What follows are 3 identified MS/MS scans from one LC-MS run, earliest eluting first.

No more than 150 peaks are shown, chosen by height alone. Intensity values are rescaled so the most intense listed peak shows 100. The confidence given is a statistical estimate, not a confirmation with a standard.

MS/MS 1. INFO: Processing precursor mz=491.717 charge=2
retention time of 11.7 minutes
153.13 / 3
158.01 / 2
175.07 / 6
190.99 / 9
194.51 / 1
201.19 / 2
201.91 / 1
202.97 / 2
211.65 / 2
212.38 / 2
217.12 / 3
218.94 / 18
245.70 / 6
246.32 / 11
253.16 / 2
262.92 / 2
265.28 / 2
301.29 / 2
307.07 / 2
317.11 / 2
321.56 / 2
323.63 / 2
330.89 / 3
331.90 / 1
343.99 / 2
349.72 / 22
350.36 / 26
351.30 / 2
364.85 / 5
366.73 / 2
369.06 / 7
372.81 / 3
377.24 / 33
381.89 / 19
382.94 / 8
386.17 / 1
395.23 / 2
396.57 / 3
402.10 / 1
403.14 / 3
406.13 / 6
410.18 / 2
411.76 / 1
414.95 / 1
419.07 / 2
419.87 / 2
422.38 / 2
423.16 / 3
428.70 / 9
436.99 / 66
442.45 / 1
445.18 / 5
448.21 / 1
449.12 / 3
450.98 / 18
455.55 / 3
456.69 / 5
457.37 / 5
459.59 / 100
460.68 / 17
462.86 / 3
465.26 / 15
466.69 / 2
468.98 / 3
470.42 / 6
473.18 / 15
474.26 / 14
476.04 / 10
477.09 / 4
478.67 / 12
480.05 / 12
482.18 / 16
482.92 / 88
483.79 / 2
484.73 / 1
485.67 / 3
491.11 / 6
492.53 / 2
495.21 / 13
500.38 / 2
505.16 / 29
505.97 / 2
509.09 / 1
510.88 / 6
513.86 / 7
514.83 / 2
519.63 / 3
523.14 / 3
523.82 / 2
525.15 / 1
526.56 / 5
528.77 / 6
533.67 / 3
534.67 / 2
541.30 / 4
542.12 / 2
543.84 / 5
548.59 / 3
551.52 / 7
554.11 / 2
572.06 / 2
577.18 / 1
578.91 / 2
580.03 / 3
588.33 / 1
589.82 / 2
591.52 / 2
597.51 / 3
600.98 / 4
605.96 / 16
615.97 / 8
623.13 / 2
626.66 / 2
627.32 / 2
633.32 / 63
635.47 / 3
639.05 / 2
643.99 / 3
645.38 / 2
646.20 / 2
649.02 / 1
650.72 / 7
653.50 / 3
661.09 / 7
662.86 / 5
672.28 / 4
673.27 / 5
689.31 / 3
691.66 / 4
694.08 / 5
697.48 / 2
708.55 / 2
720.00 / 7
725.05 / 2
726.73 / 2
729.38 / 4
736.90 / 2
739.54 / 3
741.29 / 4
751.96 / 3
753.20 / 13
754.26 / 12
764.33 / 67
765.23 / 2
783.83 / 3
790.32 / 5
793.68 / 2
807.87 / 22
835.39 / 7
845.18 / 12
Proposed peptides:
#1 M[Oxidation]AMQQMAR (0.99)
Protein: Signal recognition particle protein (ffh, A0A2T5IAF9); Protein's organism: Trichococcus patagoniensis
Assigned peaks:
* 175.07 = y1
* 190.99 = a2
* 218.94 = b2
* 246.32 = y2
* 377.24 = y3
* 482.92 = parent-H2O^2
* 505.16 = y4
* 505.97 = y4+i
* 633.32 = y5
* 764.33 = y6
* 765.23 = y6+i
* 790.32 = b7-H2O
* 835.39 = y7

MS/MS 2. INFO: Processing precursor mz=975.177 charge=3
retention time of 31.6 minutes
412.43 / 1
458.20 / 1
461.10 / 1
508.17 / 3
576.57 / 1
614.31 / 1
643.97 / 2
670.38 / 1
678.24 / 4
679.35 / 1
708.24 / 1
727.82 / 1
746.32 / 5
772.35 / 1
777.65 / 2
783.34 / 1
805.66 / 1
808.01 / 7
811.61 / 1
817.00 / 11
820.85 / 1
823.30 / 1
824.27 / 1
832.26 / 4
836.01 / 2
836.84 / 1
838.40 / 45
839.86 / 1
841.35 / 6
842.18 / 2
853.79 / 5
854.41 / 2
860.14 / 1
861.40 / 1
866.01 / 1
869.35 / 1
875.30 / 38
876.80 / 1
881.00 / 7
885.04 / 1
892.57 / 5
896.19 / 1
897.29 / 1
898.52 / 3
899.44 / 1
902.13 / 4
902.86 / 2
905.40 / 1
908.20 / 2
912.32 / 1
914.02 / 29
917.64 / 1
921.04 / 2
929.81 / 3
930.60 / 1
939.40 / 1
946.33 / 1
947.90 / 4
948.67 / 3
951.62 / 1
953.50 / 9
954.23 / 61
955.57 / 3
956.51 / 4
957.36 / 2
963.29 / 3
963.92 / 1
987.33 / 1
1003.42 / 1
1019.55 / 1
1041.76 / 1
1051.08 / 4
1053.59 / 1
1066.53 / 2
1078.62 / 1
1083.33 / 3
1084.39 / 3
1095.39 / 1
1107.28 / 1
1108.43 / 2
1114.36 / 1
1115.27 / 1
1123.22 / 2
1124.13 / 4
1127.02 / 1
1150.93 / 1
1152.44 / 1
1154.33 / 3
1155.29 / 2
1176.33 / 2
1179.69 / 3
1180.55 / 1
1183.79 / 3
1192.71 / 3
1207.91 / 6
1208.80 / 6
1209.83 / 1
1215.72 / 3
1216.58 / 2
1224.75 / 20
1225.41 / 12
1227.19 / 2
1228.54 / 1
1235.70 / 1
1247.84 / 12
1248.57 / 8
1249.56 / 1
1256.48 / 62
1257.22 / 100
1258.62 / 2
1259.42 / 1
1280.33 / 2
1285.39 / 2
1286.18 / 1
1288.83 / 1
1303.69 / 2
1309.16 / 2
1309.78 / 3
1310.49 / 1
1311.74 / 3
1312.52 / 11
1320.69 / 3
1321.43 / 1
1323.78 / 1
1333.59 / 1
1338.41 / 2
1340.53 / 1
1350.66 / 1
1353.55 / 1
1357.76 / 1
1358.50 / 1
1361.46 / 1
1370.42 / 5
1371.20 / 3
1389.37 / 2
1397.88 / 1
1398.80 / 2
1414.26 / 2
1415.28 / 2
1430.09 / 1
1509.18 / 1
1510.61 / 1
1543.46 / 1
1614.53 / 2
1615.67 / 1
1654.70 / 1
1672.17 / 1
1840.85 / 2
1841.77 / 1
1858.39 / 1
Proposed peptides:
#1 AIVQPGGSIKDQDSIEMANKYGITM[Oxidation]LK (0.98)
Protein: Bifunctional purine biosynthesis protein PurH (purH, A0A2T5III6); Protein's organism: Trichococcus patagoniensis
Assigned peaks:
* 508.17 = y4
* 678.24 = y6
* 679.35 = y6+i
* 808.01 = y14^2
* 838.40 = y23^3
* 841.35 = y7
* 842.18 = y7+i
* 881.00 = y24^3
* 914.02 = y25^3
* 1051.08 = y18^2
* 1179.69 = y21^2
* 1247.84 = y23-H2O^2
* 1256.48 = y23^2
* 1309.78 = b13
* 1311.74 = y24-H2O^2
* 1312.52 = y24-NH3^2
* 1320.69 = y24^2
* 1370.42 = y25^2
* 1389.37 = b26^2

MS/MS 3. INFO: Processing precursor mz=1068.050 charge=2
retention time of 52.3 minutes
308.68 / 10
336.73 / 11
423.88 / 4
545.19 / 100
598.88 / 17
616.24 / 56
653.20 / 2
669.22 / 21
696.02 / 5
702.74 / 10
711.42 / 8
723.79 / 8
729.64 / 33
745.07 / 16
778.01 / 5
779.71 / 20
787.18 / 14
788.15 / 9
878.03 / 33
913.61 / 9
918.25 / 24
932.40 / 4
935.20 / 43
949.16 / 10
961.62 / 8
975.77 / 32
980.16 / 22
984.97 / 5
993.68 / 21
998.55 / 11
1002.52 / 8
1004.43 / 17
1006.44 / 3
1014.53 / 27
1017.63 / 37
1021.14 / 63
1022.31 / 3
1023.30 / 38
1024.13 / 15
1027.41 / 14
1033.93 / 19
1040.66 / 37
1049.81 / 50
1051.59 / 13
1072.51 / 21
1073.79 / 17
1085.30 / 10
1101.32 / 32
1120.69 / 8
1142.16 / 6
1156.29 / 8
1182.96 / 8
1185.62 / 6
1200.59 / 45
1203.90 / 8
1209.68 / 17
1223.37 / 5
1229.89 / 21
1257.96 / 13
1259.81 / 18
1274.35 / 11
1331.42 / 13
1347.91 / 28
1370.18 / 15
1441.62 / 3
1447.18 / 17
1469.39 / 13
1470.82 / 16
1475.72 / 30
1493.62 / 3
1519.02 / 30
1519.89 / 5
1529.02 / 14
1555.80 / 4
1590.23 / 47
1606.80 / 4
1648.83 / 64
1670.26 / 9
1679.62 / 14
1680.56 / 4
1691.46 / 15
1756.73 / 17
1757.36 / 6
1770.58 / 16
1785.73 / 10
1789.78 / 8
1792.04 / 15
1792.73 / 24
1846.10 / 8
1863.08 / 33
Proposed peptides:
#1 MANGIADDFVSTALLATTAPR (0.99)
Protein: Coenzyme A biosynthesis bifunctional protein CoaBC (coaBC, A0A2T5IL40); Protein's organism: Trichococcus patagoniensis
Assigned peaks:
* 545.19 = y5
* 616.24 = y6
* 711.42 = y7-H2O
* 913.61 = y9
* 918.25 = b9-NH3
* 935.20 = b9
* 1002.52 = y20^2
* 1006.44 = a10
* 1014.53 = y10
* 1101.32 = y11
* 1200.59 = y12
* 1347.91 = y13
* 1648.83 = y16
* 1792.73 = b18

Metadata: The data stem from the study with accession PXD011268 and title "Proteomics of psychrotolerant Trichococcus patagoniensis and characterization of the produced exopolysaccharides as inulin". The specimen is from Trichococcus patagoniensis. Recorded for this sample: strain: DSM 18806T; material: cells; treatment: growth at 30 °C; extract: French press lysate, in-gel tryptic digest; fraction: gel slice b. Proteolytic enzyme: trypsin. Instrument = LTQ Orbitrap; fragmentation = CID. The fragment scans are low resolution (about ±0.5 m/z).